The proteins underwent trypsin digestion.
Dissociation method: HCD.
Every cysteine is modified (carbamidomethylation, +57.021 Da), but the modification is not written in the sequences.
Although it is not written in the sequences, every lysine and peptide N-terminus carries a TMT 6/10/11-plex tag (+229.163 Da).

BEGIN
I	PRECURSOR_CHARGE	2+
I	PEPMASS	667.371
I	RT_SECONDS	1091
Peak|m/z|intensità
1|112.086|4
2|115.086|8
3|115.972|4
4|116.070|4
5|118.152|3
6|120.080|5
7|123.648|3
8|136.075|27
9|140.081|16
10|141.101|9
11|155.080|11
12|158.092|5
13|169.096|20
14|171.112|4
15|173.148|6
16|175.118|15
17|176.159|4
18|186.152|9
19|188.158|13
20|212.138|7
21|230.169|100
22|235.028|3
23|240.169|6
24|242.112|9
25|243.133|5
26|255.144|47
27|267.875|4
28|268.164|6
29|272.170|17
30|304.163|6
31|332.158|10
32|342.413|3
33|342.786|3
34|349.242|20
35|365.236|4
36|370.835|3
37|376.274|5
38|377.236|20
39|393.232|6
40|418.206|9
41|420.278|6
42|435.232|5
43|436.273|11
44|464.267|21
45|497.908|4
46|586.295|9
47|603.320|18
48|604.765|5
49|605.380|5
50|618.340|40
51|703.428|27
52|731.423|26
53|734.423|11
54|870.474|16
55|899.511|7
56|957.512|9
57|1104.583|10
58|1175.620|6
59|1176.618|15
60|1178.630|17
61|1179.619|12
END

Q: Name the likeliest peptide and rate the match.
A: FSPGIPAYPR
Certainty: confident, 99%

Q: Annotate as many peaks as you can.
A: y1 at 175.118, y2 at 272.170, y3 at 435.232, y5 at 603.320, y8 at 870.474, y9 at 957.512, b1 at 377.236, b2 at 464.267, b4 at 618.340, b5 at 731.423, b7 at 899.511, y1-NH3 at 158.092, y2-NH3 at 255.144, y3-NH3 at 418.206, y5-NH3 at 586.295, a1 at 349.242, a2 at 436.273, a5 at 703.428, internal-PA-CO at 141.101, internal-PG at 155.080, internal-PA at 169.096, internal-GI at 171.112, internal-SPG at 242.112, internal-PGI at 268.164, internal-PAY at 332.158, Imm-R-NH3 at 112.086, Imm-F at 120.080, Imm-Y at 136.075, whole tag at 230.169

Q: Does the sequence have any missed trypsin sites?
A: Count: 0.

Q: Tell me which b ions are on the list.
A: b1, b2, b4, b5 and b7.